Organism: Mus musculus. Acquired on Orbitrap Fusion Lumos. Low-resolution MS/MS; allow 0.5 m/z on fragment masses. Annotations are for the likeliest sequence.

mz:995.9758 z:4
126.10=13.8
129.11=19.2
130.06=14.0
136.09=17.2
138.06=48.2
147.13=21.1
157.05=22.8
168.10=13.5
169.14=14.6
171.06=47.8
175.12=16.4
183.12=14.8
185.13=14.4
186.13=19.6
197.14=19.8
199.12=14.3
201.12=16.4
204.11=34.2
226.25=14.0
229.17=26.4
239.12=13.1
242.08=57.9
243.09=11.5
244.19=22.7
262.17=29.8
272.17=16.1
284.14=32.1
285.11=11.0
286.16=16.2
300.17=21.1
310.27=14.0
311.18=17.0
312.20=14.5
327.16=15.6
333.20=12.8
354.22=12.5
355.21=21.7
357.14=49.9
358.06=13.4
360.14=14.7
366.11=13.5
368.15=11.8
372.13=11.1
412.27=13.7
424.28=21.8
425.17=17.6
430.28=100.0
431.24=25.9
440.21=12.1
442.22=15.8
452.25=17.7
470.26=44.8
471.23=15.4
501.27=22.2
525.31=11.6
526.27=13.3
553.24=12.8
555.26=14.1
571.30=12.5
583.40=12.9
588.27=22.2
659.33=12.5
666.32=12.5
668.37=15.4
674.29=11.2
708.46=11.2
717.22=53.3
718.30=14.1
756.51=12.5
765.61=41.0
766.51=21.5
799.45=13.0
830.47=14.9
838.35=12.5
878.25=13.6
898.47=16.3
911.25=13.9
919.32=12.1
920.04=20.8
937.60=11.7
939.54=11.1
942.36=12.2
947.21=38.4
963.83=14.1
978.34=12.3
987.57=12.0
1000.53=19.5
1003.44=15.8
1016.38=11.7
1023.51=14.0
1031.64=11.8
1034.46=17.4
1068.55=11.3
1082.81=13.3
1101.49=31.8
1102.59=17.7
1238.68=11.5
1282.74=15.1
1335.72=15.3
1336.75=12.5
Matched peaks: y1 +K = 147.13, y2 +D = 262.17, y3 +A = 333.20, y4 +P = 430.28, y5 +A = 501.27, y6 +S = 588.27, y7 +E = 717.22, y8 +L = 830.47, y10 +AV = 1000.53, y11 +T = 1101.49, y12 +H = 1238.68, y13 +P = 1335.72, y13(2+) = 668.37, y15(2+) +PP = 765.61, y25(2+) = 1282.74, b2 +IG = 171.06, b3 +A = 242.08, b4 +L = 355.21, b5 +D = 470.26, b6 +L = 583.40, b21(2+) = 1023.51, y1-H2O = 129.11, y6-NH3 = 571.30, b5-H2O = 452.25, b7-H2O = 666.32, a5 = 442.22, y4 M+1 = 431.24, b5 M+1 = 471.23, y7 M+1 = 718.30, y11 M+1 = 1102.59, y13 M+1 = 1336.75
Candidate sequences:
  IGALDLTNSSSSSSPTTTTHSPAAS[+79.9663]PPPHTAVLESAPADK [0.85]
  IGALDLTNSSSSSSPTTTTHS[+79.9663]PAASPPPHTAVLESAPADK [0.05]
PTMs: phosphorylation on S25
Matched intensity: 41%
Bond coverage: 20 of 39
Protein match: Ras-specific guanine nucleotide-releasing factor 2 (Rasgrf2, P70392)
Measured neutral mass: 3979.874 Da